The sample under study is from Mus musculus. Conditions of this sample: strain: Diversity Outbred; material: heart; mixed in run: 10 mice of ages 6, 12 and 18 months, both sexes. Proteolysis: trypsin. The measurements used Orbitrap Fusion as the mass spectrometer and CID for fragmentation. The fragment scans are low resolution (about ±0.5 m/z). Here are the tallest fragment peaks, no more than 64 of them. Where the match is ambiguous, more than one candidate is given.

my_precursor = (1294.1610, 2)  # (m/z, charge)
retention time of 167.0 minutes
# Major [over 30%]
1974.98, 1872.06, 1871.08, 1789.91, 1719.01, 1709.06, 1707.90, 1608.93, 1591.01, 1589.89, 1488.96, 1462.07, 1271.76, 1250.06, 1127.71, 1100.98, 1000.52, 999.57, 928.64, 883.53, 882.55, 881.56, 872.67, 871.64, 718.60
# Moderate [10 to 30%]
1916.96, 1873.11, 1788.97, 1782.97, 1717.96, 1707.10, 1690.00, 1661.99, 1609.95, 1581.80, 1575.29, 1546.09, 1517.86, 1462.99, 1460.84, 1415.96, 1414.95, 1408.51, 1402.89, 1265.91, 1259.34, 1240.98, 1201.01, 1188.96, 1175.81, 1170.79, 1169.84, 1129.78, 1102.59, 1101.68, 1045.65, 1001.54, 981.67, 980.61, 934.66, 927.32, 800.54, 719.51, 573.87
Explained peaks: 718.60 y(6), 881.56 y(7) +Y, 980.61 y(8) +V, 1127.71 y(9) +F, 800.54 b(7), 871.64 b(8) +A, 928.64 b(9) +G, 999.57 b(10) +A, 1460.84 b(14), 1707.10 b(16) +FV, 1589.89 b(15)-H2O, 1690.00 b(16)-NH3, 719.51 y(6) 13C, 882.55 y(7) 13C, 1000.52 b(10) 13C, 1591.01 b(15)-H2O 13C
Best candidate: (+229.16)-NLASGGAAGATSLC(+57.02)FVYPLDFAR - 0.90
Elemental formula: C113[13C]4H180N29[15N]O34S
Calculated monoisotopic mass: 2586.3103 Da
Error: -1.1 ppm
Bond coverage: 8 of 22
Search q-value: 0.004
Neutral mass: 2586.307 Da